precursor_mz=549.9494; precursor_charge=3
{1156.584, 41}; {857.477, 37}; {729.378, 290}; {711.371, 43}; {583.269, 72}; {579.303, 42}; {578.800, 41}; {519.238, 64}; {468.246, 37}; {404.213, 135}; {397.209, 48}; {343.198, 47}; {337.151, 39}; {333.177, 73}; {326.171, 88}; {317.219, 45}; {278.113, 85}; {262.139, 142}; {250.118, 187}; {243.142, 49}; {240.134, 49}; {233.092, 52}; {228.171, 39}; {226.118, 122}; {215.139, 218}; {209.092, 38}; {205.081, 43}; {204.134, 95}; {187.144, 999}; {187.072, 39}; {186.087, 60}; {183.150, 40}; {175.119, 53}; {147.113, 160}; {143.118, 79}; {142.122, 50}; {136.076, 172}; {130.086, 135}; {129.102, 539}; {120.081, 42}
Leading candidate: TLNYGQNKPLDAADK 99%
Modified residues: none | Elemental formula: C71H114N20O25 | Calculated monoisotopic mass: 1646.8264 Da | Bonds covered: 9 of 14
Assignments: y1 (147.11); y2 (262.14); y3 (333.18); y4 (404.21); y5 (519.24); y7 (729.38); y8 (857.48); y11 (1156.58); y11++ (578.80); b2 (215.14); y1-H2O (129.10); y1-NH3 (130.09); y7-H2O (711.37); a2 (187.14); internal GQ (186.09); internal DA (187.07); internal NY-CO (250.12); internal NY (278.11); internal PLD (326.17); internal PLDA (397.21); internal PLDAA (468.25); internal PLDAAD (583.27); imm. Y (136.08); y11++ isotope (579.30)

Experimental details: Conditions of this sample: organism: Alternaria alternata; material: resting conidia. Enzyme used for proteolysis: trypsin. The peptides were measured on Q Exactive.